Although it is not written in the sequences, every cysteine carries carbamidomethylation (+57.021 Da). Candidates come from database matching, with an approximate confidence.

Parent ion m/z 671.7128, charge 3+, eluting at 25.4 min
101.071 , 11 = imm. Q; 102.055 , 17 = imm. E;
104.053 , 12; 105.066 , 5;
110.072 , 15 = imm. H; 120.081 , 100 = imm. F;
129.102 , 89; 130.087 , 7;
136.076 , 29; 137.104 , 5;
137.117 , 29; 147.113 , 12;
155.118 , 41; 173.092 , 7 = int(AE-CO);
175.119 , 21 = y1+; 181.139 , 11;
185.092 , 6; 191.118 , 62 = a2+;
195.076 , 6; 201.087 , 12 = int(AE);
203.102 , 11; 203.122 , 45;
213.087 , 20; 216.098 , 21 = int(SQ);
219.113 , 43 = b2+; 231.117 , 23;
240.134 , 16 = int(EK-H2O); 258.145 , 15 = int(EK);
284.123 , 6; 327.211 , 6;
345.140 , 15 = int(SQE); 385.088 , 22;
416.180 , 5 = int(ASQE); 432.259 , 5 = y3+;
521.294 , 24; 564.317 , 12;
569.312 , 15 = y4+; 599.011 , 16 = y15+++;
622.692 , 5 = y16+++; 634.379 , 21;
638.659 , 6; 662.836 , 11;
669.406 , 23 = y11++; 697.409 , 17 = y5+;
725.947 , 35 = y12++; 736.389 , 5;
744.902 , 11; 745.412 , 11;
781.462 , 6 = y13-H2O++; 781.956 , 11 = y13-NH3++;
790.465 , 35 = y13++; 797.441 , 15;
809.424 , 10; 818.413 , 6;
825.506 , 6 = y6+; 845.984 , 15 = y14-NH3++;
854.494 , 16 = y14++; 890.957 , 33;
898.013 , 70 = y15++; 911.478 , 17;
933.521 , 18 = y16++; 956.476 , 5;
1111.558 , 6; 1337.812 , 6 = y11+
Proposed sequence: FASQEIAEKALKKHKER, probability 99%
PTMs: none | Error: -0.1 ppm

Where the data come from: The analysed material came from Homo sapiens. Experimental condition: strain: MCF-7; material: cell lysate; method: SILAC, Q Exactive; silac pair: MCF-7 vs MCF-7 control. The spectra were recorded with HCD fragmentation.